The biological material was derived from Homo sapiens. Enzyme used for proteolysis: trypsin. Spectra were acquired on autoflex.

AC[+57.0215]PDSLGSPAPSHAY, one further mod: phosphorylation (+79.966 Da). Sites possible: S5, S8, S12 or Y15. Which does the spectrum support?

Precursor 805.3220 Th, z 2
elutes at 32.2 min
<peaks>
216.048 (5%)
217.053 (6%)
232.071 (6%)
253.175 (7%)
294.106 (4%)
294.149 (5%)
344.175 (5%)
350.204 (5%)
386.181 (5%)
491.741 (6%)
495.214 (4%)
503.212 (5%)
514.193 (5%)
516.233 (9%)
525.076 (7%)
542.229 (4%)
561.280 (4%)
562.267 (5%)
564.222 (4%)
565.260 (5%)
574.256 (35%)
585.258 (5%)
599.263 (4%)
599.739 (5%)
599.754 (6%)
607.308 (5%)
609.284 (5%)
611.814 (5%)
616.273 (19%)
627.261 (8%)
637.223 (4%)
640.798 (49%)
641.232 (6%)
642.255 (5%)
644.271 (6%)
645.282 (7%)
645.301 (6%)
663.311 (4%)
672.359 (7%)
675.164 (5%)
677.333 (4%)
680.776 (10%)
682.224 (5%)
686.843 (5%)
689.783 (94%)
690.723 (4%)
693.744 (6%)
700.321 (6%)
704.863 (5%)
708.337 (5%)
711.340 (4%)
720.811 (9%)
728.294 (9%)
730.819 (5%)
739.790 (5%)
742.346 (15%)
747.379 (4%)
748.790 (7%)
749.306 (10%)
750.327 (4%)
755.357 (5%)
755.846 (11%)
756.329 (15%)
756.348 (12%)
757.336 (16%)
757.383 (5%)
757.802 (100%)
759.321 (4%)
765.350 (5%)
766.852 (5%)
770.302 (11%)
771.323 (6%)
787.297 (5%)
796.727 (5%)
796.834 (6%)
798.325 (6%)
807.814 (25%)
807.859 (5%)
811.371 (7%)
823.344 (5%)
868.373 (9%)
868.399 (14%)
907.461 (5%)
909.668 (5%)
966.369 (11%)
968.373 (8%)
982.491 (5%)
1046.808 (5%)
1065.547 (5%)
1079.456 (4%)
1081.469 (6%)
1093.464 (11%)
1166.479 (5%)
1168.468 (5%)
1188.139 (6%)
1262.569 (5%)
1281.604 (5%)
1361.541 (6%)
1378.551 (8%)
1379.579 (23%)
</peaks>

For b6 at 644.271, y9 at 966.369 and y10 at 1079.456, S8 gives a match and placement on S5 gives none. Agreement with y5 at 574.256, y6 at 645.301 and y7 at 742.346 is found for S8 but not for S12. For y5 at 574.256, y6 at 645.301 and y7 at 742.346, S8 gives a match and placement on Y15 gives none. It is on S8, making the peptide AC[+57.0215]PDSLGS[+79.9663]PAPSHAY.

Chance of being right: 99%
Fragment annotation:
* 232.07 = b2
* 574.26 = y5
* 616.27 = a6
* 637.22 = internal-PDSLGS[+79.9663]
* 640.80 = y13-H3PO4^2+
* 644.27 = b6
* 645.30 = y6
* 680.78 = y13-H2O^2+
* 689.78 = y13^2+
* 720.81 = y14-H3PO4^2+
* 742.35 = y7
* 756.33 = p-H3PO4^2+
* 770.30 = b8-H3PO4
* 811.37 = y8-H3PO4
* 868.40 = y9-H3PO4
* 966.37 = y9
* 1079.46 = y10
* 1166.48 = y11
* 1378.55 = y13